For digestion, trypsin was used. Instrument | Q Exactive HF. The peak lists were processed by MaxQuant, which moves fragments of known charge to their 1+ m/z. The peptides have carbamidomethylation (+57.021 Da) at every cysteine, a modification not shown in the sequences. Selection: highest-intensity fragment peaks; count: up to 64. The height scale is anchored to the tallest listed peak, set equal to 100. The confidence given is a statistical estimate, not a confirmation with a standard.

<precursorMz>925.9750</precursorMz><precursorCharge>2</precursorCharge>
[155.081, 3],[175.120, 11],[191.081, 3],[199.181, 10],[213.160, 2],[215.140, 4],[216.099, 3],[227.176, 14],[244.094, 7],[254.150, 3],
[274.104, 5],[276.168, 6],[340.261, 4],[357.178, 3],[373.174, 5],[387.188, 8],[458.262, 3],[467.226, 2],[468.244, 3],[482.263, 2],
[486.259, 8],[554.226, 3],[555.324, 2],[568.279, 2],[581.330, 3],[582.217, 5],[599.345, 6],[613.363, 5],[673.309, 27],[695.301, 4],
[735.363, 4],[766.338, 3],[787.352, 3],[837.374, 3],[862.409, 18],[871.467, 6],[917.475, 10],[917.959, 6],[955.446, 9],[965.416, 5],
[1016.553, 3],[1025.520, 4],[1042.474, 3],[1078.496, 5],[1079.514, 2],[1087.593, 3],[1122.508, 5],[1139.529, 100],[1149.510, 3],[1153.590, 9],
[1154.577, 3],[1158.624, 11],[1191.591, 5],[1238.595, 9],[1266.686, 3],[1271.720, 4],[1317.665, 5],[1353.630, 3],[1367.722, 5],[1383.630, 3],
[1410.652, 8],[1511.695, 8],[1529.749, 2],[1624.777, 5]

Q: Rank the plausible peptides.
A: IILTGDVPSPANPPSGCR (very high, 99%)

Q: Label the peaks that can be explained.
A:
175.120,y1+ +R
673.309,y6+
787.352,y7+ +N
955.446,y9+ +PA
1042.474,y10+ +S
1139.529,y11+ +P
1238.595,y12+ +V
1353.630,y13+ +D
1410.652,y14+ +G
1511.695,y15+ +T
1624.777,y16+ +L
227.176,b2+ +II
340.261,b3+ +L
613.363,b6+ +TGD
1122.508,y11-NH3+
199.181,a2+
917.475,parent-NH3++
215.140,internal LT
274.104,internal TGD
373.174,internal TGDV
387.188,internal LTGD
467.226,internal PSPAN

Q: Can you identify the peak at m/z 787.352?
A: The identity of the m/z 787.352 peak is y7+: the last 7 residues (NPPSGCR), charge 1+.

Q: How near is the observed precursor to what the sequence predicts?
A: Calculation gives m/z 925.9751, hence an error of -0.1 ppm.